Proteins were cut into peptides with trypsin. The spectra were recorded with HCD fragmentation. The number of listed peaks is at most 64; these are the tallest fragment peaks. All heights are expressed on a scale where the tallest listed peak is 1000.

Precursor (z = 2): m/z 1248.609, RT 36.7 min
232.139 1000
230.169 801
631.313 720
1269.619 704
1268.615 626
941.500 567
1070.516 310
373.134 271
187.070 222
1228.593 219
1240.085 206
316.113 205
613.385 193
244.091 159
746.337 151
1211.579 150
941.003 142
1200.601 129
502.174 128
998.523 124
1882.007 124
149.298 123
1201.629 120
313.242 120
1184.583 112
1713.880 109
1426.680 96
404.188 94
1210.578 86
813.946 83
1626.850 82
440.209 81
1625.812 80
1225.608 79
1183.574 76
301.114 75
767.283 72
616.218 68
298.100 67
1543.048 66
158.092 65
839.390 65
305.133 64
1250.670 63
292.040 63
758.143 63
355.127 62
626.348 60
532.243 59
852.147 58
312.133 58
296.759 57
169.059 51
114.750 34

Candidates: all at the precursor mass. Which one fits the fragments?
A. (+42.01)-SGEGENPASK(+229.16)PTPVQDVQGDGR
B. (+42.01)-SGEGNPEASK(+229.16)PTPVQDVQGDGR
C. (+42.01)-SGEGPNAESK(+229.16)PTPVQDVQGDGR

Option A: (+42.01)-SGEGENPASK(+229.16)PTPVQDVQGDGR. Count of matched b and y ions: 15 for A, 12 for B and 12 for C.

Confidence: 0.99
Identified fragments: 158.092 y1-17; 169.059 b2-18; 187.070 b2; 230.169 tag ion; 232.139 y2; 244.091 EN internal; 298.100 b3-18; 301.114 GEN internal; 316.113 b3; 355.127 b4-18; 373.134 b4; 404.188 y4; 440.209 PVQD internal; 502.174 b5; 532.243 y5; 613.385 PASK(+229.16) internal; 616.218 b6; 631.313 y6; 746.337 y7; 767.283 b8-17; 941.003 y16^2; 1070.516 y10; 1200.601 a10; 1210.578 b10-18; 1211.579 b10-17; 1228.593 b10; 1240.085 p-17^2; 1268.615 y12; 1269.619 y12 M+1; 1426.680 b12